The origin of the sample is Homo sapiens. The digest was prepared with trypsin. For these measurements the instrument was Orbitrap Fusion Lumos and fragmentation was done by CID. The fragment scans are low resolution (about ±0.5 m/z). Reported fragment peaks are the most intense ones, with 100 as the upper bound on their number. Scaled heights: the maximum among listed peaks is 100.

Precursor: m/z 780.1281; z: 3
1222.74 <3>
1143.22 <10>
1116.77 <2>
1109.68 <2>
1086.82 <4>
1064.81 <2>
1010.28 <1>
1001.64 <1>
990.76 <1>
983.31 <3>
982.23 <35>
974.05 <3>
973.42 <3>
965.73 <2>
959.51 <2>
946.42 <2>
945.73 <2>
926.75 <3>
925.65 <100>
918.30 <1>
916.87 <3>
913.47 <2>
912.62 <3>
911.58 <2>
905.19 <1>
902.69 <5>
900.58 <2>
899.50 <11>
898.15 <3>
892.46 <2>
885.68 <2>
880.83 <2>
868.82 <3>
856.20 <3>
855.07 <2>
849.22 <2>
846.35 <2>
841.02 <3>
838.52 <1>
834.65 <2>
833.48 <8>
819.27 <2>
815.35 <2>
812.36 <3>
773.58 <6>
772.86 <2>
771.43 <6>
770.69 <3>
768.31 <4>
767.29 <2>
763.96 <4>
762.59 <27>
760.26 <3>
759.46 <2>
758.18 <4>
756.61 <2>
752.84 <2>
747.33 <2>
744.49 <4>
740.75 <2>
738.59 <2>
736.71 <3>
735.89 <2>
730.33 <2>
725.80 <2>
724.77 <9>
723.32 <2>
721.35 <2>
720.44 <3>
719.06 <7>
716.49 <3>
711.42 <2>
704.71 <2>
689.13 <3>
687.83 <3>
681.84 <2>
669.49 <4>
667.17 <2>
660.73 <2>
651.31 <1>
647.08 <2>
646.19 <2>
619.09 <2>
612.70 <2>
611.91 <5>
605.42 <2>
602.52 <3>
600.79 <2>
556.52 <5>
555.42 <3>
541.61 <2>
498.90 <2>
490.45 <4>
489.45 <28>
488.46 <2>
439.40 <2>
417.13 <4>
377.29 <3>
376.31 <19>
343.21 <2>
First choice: [TMT6plex]-LNVSQQPLLDVEGNLIK[TMT6plex]
How sure: near certain, 99%
Lower-ranked matches: none in contention
Formula: C99[13C]8H182N24[15N]2O31; Monoisotopic mass: 2337.3673 Da; Precursor mass error: -2.1 ppm; Intensity explained: 49%; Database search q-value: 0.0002; Residues whose order the peaks leave open: L1-V3, S4-Q5, P7-L9, D10-V11
Explained peaks: y1 (376.31), y1 isotope (377.29), b2-H2O (439.40), y2 (489.45), y2 isotope (490.45), b3 (556.52), y3 (602.52), y4 (716.49), b5 (771.43), y5 (773.58), b6 (899.50), b6 isotope (900.58), y6 (902.69), b15++ (925.65), b16++ (982.23), b9 (1222.74)